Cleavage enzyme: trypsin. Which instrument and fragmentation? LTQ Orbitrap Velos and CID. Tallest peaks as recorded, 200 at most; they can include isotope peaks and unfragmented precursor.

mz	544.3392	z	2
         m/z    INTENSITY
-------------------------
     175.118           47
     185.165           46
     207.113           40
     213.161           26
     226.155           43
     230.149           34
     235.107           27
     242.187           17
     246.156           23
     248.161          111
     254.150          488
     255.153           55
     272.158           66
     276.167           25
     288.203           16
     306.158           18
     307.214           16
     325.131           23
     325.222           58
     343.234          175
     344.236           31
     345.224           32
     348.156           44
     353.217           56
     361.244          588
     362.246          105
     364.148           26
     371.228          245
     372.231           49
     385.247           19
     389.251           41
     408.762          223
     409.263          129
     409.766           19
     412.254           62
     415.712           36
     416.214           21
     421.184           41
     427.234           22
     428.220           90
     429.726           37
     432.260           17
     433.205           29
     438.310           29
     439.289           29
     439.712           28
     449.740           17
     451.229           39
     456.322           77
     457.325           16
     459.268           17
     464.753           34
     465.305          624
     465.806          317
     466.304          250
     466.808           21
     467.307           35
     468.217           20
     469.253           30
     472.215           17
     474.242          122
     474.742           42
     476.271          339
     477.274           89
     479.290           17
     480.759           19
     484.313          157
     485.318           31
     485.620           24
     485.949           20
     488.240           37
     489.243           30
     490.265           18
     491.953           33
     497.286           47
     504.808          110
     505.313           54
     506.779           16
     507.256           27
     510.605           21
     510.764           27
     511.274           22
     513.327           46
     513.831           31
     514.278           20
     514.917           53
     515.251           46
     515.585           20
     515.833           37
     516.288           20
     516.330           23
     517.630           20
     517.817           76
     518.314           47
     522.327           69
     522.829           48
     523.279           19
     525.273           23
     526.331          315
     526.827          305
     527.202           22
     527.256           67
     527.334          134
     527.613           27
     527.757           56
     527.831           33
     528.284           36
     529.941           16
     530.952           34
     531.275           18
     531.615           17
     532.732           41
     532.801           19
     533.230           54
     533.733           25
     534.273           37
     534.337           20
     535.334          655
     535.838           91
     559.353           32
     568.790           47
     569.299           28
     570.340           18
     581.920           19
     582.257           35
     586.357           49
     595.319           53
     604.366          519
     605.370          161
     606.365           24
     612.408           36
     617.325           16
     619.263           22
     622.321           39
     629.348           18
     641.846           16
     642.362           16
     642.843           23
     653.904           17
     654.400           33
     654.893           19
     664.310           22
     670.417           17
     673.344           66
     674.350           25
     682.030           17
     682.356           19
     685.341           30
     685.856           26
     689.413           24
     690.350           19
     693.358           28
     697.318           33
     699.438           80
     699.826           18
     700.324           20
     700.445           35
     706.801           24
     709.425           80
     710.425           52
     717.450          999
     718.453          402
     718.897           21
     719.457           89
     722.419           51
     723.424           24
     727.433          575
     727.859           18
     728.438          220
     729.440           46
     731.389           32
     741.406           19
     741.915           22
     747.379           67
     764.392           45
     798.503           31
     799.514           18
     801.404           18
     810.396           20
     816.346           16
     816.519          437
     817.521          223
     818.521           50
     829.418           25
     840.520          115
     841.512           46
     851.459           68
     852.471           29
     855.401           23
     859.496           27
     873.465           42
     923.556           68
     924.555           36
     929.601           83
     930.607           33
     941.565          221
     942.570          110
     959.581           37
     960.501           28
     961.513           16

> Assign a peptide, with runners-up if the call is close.
1) GTLVLKN[Deamidated]LTK, 0.99

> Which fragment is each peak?
y6 717.450, precursor-H2O++ 535.334, y8++ 465.305, y3 361.244, b7 727.433, y5 604.366, b3-H2O 254.150, y7 816.519, y6 isotope 718.453, y4 476.271, y8++ isotope 465.806, y8++ 2nd isotope 466.304, b4 371.228, y7 isotope 817.521, y7++ 408.762, b9 941.565, b7 isotope 728.438, y3-H2O 343.234, y5 isotope 605.370, b5 484.313, y7++ isotope 409.263, b8 840.520, y2 248.161, b9 isotope 942.570, y3 isotope 362.246, precursor-H2O++ isotope 535.838, y6 2nd isotope 719.457, y4 isotope 477.274, y8 929.601, b7-H2O 709.425, y6-H2O 699.438, b9-H2O 923.556, b3 272.158, b4-H2O 353.217, b3-H2O isotope 255.153, b7-H2O isotope 710.425, y7 2nd isotope 818.521, b4 isotope 372.231, y5-H2O 586.357, LV-CO internal 185.165, b7 2nd isotope 729.440, y9++ 515.833, b6 612.408, b9-H2O isotope 924.555, y6-H2O isotope 700.445, y2-H2O 230.149, y8 isotope 930.607, y3-H2O isotope 344.236, b5 isotope 485.318, y7-H2O 798.503, LV internal 213.161, y9++ isotope 516.330, y8++ 3rd isotope 466.808, y7++ 2nd isotope 409.766, y7-H2O isotope 799.514, LK internal 242.187

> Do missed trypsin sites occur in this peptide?
1 missed, following K6.

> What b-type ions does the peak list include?
b3, b4, b5, b6, b7, b8 and b9.

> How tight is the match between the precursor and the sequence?
The deviation from the calculated m/z of 544.3397 is -0.9 ppm.

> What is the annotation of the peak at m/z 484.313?
m/z 484.313 is identified as b5, representing the first 5 residues (GTLVL), charge 1+.